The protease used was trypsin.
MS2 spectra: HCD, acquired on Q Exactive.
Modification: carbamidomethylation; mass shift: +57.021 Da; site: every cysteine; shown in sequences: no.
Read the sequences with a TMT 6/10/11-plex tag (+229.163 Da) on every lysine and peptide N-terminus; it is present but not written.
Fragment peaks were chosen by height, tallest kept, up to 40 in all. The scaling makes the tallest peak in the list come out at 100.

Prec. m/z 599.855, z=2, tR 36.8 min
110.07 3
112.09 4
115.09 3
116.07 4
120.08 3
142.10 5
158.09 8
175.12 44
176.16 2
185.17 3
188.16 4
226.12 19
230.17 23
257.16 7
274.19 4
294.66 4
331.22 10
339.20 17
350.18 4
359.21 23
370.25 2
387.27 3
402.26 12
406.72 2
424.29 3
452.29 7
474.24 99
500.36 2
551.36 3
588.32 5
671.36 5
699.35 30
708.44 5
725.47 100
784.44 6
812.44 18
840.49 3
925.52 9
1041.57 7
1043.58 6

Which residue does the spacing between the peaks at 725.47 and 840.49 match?
The separation is 115.02, consistent with aspartate (D) at residue mass 115.03.

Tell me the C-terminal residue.
R, arginine.

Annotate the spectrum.
y1 = 175.12; y2 = 274.19; y3 = 387.27; y4 = 500.36; y6 = 725.47; y7 = 840.49; b1 = 359.21; b2 = 474.24; b4 = 699.35; b5 = 812.44; b6 = 925.52; y1-NH3 = 158.09; y2-NH3 = 257.16; y3-NH3 = 370.25; y6-NH3 = 708.44; a1 = 331.22; a4 = 671.36; a5 = 784.44; int PQ = 226.12; int PQL = 339.20; int PQLL = 452.29; int PQLLV = 551.36; immonium R-NH3 = 112.09; tag ion = 230.17

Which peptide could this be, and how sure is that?
  EDPQLLVR [99%]

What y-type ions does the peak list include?
y1, y2, y3, y4, y6 and y7.

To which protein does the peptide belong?
Acetylcholinesterase (Ache, P21836), residues 35 to 42.